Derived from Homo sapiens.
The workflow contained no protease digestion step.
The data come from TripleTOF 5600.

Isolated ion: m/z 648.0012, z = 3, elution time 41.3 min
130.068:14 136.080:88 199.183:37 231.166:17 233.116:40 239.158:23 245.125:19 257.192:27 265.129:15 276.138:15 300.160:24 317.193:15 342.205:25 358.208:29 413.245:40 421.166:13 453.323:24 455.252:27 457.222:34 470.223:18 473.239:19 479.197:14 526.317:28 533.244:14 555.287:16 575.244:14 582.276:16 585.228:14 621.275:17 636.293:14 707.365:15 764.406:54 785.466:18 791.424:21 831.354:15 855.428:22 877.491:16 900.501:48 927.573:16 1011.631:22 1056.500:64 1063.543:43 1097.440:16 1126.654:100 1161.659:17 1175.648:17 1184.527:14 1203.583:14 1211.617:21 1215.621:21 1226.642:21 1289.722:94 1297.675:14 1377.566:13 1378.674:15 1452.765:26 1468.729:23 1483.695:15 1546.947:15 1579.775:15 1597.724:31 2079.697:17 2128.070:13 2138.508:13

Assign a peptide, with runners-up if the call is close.
IIDAIKPFLDYYEQVD
How sure: 99%

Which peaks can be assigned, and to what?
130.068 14 none
136.080 88 none
199.183 37 a2
231.166 17 none
233.116 40 y2
239.158 23 none
245.125 19 none
257.192 27 none
265.129 15 none
276.138 15 none
300.160 24 int. IDA
317.193 15 none
342.205 25 b3
358.208 29 none
413.245 40 b4
421.166 13 none
453.323 24 none
455.252 27 none
457.222 34 none
470.223 18 none
473.239 19 int. PFLD
479.197 14 none
526.317 28 b5
533.244 14 none
555.287 16 none
575.244 14 none
582.276 16 none
585.228 14 none
621.275 17 none
636.293 14 none
707.365 15 none
764.406 54 none
785.466 18 none
791.424 21 b13²⁺
831.354 15 none
855.428 22 b14²⁺
877.491 16 none
900.501 48 none
927.573 16 none
1011.631 22 b9
1056.500 64 none
1063.543 43 none
1097.440 16 none
1126.654 100 b10
1161.659 17 none
1175.648 17 none
1184.527 14 none
1203.583 14 none
1211.617 21 none
1215.621 21 none
1226.642 21 none
1289.722 94 b11
1297.675 14 none
1377.566 13 none
1378.674 15 none
1452.765 26 b12
1468.729 23 none
1483.695 15 none
1546.947 15 none
1579.775 15 none
1597.724 31 none
2079.697 17 none
2128.070 13 none
2138.508 13 none

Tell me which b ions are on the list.
b3, b4, b5, b9, b10, b11, b12, b13 and b14.

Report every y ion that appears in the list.
y2.

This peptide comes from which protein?
Torsin-1B (TOR1B, O14657), residues 186 to 201.